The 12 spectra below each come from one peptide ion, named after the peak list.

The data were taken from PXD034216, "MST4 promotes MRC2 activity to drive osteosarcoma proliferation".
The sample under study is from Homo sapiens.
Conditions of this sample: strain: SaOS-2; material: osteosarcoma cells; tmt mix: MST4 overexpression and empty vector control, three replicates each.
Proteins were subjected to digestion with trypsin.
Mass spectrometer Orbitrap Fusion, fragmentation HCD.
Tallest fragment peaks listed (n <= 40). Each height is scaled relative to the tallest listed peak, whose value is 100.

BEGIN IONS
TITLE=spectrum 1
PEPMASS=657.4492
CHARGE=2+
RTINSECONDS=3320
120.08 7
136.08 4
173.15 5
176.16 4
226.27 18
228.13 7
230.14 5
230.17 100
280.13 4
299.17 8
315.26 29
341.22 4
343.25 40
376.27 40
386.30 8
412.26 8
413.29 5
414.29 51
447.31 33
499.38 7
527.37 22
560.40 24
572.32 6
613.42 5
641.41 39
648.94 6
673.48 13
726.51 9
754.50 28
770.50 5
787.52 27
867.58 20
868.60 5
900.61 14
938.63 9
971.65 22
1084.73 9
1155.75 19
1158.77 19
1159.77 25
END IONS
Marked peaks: int IN at 228.13; tag ion at 230.17; int AIN at 299.17; a1 at 315.26; int INL at 341.22; b1 at 343.25; y1 at 376.27; a2 at 386.30; int AINL at 412.26; b2 at 414.29; y2 at 447.31; a3 at 499.38; b3 at 527.37; y3 at 560.40; a4 at 613.42; b4 at 641.41; prec-NH3(2+) at 648.94; y4 at 673.48; a5 at 726.51; b5 at 754.50; y5-NH3 at 770.50; y5 at 787.52; b6 at 867.58; y6 at 900.61; b7 at 938.63; y7 at 971.65
Ranked matches:
#1 [TMT6plex]-LAINLLAK[TMT6plex] - 99%

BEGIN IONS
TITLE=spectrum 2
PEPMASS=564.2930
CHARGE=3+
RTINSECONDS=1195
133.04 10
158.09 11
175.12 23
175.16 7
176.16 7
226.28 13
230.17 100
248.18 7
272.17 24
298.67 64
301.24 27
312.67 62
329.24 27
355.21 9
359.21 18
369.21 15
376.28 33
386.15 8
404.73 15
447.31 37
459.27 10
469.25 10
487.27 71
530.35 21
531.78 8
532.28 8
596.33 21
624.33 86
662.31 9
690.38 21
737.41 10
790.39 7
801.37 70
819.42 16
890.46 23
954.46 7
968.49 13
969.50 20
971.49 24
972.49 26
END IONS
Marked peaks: C(cam) immonium at 133.04; tag ion at 230.17; b3(2+) at 312.67; b1 at 359.21; b4(2+) at 369.21; y1 at 376.28; b5(2+) at 404.73; y2 at 447.31; a2 at 459.27; b6(2+) at 469.25; b2 at 487.27; y3-CH4SO at 530.35; a3 at 596.33; b3 at 624.33; y4-CH4SO at 690.38; b4 at 737.41; y5-CH4SO at 819.42; y6-CH4SO at 890.46; y6 at 954.46
Ranked matches:
#1 [TMT6plex]-EQHIAEC[Carbamidomethyl]M[Oxidation]AK[TMT6plex] - 99%

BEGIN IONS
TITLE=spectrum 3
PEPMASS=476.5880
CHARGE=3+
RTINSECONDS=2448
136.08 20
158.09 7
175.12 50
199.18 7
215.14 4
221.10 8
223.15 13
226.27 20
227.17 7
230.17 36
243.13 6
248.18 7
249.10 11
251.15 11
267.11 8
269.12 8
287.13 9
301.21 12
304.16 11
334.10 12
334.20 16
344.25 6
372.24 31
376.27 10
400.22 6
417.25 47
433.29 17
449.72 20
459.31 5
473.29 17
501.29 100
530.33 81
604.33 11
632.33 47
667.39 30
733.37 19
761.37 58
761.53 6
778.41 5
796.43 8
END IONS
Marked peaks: y1-NH3 at 158.09; y1 at 175.12; int LL-CO at 199.18; int LE-CO at 215.14; int HL-CO at 223.15; int LL at 227.17; tag ion at 230.17; int LE at 243.13; int EH-H2O at 249.10; int HL at 251.15; int EH at 267.11; y2-NH3 at 287.13; b1 at 301.21; y2 at 304.16; y5(2+) at 334.20; a2 at 344.25; b2 at 372.24; y3-NH3 at 400.22; y3 at 417.25; b6(2+) at 449.72; a3 at 473.29; b3 at 501.29; y4 at 530.33; a4 at 604.33; b4 at 632.33; y5 at 667.39; a5 at 733.37; b5 at 761.37; y6-H2O at 778.41; y6 at 796.43
Ranked matches:
#1 [TMT6plex]-AAEMEHLLER - 99%

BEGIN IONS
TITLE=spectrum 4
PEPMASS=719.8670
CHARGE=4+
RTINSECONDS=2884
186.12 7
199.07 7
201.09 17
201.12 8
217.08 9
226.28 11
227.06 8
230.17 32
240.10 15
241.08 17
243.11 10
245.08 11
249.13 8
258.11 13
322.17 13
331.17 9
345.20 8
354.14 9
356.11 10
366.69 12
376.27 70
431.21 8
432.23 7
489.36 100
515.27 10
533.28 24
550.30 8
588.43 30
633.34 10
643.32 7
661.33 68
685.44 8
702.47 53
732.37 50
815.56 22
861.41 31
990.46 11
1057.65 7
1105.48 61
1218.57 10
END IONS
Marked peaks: int SE-H2O at 199.07; int AE at 201.09; int LS at 201.12; int SE at 217.08; int ED-H2O at 227.06; tag ion at 230.17; int EQ-H2O at 240.10; int QN at 243.11; int ED at 245.08; int EQ at 258.11; b1 at 345.20; y1 at 376.27; b2 at 432.23; y2 at 489.36; b3-H2O at 515.27; b3 at 533.28; y3 at 588.43; a4 at 633.34; b4-H2O at 643.32; b4 at 661.33; y4-NH3 at 685.44; y4 at 702.47; b5 at 732.37; y5 at 815.56; b6 at 861.41; b7 at 990.46; y7 at 1057.65; b8 at 1105.48; b9 at 1218.57
Ranked matches:
#1 [TMT6plex]-DSTQAEEDLSEQEQNQLNVLK[TMT6plex] - 99%

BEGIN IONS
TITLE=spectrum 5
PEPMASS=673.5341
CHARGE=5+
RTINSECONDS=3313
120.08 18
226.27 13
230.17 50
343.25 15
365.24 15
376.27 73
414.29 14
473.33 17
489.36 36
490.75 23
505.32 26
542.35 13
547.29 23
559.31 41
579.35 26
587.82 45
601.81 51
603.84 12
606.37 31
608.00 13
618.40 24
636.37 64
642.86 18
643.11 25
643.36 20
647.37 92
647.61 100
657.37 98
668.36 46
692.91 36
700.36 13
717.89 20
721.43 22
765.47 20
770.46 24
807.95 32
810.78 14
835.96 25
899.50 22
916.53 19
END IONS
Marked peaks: tag ion at 230.17; y1 at 376.27; b6(2+) at 490.75; y2 at 505.32; b7(2+) at 547.29; b8(2+) at 603.84; y3 at 606.37; b9(2+) at 668.36; b10(2+) at 717.89
Ranked matches:
#1 [TMT6plex]-EQELHNLLEVVSQC[Carbamidomethyl]C[Carbamidomethyl]EASSSDITEK[TMT6plex] - 90%

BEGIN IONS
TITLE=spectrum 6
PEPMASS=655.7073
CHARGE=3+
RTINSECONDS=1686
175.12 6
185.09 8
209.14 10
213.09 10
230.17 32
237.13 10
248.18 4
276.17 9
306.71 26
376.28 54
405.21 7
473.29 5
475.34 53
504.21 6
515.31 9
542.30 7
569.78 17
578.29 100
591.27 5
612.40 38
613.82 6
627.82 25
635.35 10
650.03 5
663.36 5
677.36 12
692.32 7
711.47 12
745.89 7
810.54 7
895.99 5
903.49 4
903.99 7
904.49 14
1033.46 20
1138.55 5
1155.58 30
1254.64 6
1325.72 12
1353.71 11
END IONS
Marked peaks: int VH-CO at 209.14; tag ion at 230.17; int VH at 237.13; y3(2+) at 306.71; y1 at 376.28; y2 at 475.34; int PGSFD at 504.21; b2 at 515.31; b8-NH3(2+) at 569.78; b8(2+) at 578.29; y3 at 612.40; b9(2+) at 627.82; b3-NH3 at 635.35; prec-NH3(3+) at 650.03; b10(2+) at 677.36; y4 at 711.47; b11(2+) at 745.89; y5 at 810.54; b8-NH3 at 1138.55; b8 at 1155.58; b9 at 1254.64; a10 at 1325.72; b10 at 1353.71
Ranked matches:
#1 [TMT6plex]-ERHPGSFDVVHVK[TMT6plex] - 99%

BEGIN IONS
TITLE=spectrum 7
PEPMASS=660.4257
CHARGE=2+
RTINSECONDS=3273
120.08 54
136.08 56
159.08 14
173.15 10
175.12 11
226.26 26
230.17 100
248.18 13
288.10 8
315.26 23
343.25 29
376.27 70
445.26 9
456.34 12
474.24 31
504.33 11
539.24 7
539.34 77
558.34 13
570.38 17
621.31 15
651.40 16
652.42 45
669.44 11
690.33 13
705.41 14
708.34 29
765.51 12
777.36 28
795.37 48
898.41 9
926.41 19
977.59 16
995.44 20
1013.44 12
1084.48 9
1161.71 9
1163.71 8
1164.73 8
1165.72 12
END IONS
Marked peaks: F immonium at 120.08; tag ion at 230.17; a1 at 315.26; b1 at 343.25; y1 at 376.27; b2 at 456.34; y2 at 504.33; b3 at 570.38; y3 at 651.40; b4-NH3 at 652.42; b4 at 669.44; y6 at 977.59
Ranked matches:
#1 [TMT6plex]-ILNVFQK[TMT6plex] - 98%

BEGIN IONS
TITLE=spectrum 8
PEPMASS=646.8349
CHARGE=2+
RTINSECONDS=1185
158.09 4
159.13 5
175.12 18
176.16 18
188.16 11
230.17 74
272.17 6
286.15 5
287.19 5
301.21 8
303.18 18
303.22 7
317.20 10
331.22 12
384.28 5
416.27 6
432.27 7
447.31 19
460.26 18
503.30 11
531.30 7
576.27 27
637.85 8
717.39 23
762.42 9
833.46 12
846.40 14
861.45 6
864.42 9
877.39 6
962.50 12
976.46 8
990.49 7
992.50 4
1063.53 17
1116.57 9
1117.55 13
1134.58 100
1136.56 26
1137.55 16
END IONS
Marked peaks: y1-NH3 at 158.09; y1 at 175.12; tag ion at 230.17; y2-NH3 at 286.15; y2 at 303.18; b1 at 317.20; b2 at 416.27; b3 at 503.30; y5 at 576.27; b5 at 717.39; a7 at 833.46; b7 at 861.45; y8 at 877.39; a8 at 962.50; y9 at 976.46; b8 at 990.49
Ranked matches:
#1 [TMT6plex]-SVSVDSGEQR - 99%

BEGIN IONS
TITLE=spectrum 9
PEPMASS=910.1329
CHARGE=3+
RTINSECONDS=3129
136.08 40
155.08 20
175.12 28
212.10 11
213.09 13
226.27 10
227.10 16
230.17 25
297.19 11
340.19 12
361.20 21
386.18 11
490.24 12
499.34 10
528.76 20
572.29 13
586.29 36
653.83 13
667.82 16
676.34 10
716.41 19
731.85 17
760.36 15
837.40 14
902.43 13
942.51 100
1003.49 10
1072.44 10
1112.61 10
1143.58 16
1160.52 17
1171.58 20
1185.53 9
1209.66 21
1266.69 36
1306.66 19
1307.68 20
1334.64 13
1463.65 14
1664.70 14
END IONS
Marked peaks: Y immonium at 136.08; int GP at 155.08; y1 at 175.12; int GPG at 212.10; int PE at 227.10; tag ion at 230.17; int IPE at 340.19; y3-NH3 at 386.18; y4 at 490.24; b8(2+) at 586.29; b9(2+) at 667.82; y6 at 716.41; b10(2+) at 731.85; b11(2+) at 760.36; b13(2+) at 837.40; b5 at 902.43; y8 at 942.51; b6 at 1003.49; y10 at 1112.61; a8 at 1143.58; b8 at 1171.58; y11 at 1209.66; y12 at 1266.69; b9 at 1334.64
Ranked matches:
#1 [TMT6plex]-EREEETPAYQGPGIPELLSPMR - 99%

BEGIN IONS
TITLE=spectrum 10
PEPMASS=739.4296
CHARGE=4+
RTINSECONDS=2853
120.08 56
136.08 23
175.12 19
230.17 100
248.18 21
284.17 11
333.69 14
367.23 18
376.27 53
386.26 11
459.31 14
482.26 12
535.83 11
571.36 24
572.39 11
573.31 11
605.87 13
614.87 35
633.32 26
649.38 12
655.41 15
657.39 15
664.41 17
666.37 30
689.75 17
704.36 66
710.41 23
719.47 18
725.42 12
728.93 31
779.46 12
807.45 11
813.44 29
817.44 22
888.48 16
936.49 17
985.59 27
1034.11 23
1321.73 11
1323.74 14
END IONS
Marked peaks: y1 at 175.12; tag ion at 230.17; b5 at 633.32; y13(3+) at 657.39; y14(3+) at 689.75; b6 at 704.36; b7 at 817.44; b8 at 888.48; y13(2+) at 985.59; y14(2+) at 1034.11
Ranked matches:
#1 [TMT6plex]-SMGGAAIAPPTSLVEK[TMT6plex]DK[TMT6plex]ELPR - 90%

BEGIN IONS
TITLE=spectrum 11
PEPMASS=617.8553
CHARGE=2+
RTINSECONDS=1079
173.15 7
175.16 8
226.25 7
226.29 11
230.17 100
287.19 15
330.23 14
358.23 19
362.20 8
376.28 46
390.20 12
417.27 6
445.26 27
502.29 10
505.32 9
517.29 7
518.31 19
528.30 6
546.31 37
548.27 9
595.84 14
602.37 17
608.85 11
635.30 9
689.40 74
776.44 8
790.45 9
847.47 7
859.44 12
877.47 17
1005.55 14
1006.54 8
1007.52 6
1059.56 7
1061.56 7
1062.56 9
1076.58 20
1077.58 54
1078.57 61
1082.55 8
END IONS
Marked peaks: tag ion at 230.17; b1 at 287.19; a2 at 330.23; b2 at 358.23; y1 at 376.28; a3 at 417.27; b3 at 445.26; y2 at 505.32; a4 at 518.31; b4-H2O at 528.30; b4 at 546.31; prec-H2O(2+) at 608.85; y4 at 689.40; y5 at 790.45; b7 at 859.44; y6 at 877.47
Ranked matches:
#1 [TMT6plex]-GASTPSEK[TMT6plex] - 99%

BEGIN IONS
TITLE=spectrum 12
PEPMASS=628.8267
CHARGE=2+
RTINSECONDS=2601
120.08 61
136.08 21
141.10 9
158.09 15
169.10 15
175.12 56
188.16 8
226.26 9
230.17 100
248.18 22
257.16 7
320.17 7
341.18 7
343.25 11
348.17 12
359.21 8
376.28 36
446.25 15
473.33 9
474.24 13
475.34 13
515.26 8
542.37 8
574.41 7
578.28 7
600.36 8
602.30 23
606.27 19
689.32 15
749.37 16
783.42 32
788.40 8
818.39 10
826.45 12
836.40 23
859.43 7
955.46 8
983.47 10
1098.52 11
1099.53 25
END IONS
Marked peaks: F immonium at 120.08; y1-NH3 at 158.09; y1 at 175.12; tag ion at 230.17; y2-NH3 at 257.16; b1 at 359.21; a2 at 446.25; b2 at 474.24; b4 at 602.30; b5 at 749.37; y7 at 783.42; b6-H2O at 818.39; b6 at 836.40; b7 at 983.47
Ranked matches:
#1 [TMT6plex]-EDGAFSFVR - 99%